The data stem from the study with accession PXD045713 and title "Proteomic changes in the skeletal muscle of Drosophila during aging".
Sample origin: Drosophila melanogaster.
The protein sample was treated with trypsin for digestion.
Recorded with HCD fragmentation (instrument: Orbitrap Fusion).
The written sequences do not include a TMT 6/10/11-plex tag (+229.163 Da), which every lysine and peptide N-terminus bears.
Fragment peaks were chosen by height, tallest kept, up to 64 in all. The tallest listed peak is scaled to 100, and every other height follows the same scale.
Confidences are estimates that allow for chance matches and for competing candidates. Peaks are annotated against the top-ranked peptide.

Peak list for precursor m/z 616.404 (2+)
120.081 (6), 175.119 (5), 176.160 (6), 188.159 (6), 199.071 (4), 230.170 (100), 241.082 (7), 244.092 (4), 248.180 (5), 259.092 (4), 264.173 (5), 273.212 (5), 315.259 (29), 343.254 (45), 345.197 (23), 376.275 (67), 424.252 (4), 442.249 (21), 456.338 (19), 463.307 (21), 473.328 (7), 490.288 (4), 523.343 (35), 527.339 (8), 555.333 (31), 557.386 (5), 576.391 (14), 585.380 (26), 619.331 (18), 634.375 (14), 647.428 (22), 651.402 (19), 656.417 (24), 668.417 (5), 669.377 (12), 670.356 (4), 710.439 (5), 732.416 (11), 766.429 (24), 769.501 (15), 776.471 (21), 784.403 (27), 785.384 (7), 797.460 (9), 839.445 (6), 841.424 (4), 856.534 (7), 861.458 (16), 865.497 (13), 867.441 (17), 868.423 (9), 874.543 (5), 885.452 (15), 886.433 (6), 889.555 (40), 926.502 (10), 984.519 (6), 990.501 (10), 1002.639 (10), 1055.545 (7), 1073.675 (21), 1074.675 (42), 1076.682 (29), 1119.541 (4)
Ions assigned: cleaved tag = 230.170, y1 = 376.275, b1 = 343.254, y6 = 889.555, a1 = 315.259, b3 = 585.380, b4 = 656.417, y4 = 647.428, y2 = 463.307, y5 = 776.471, b2 = 456.338, b5 = 769.501, y3 = 576.391, b6 = 856.534, a3 = 557.386
Best match: LIEALSK, 70%; or ILEALSK, 20%; or ILEAISK, 5%
Neutral mass: 1230.793 Da
Likely interfering peptide: DPLNDTVVDQFK (3+), giving b2 = 442.249, y2 = 523.343, b3 = 555.333, y3 = 651.402, b4 = 669.377, y4 = 766.429, b5 = 784.403, y5 = 865.497, b6 = 885.452, b7 = 984.519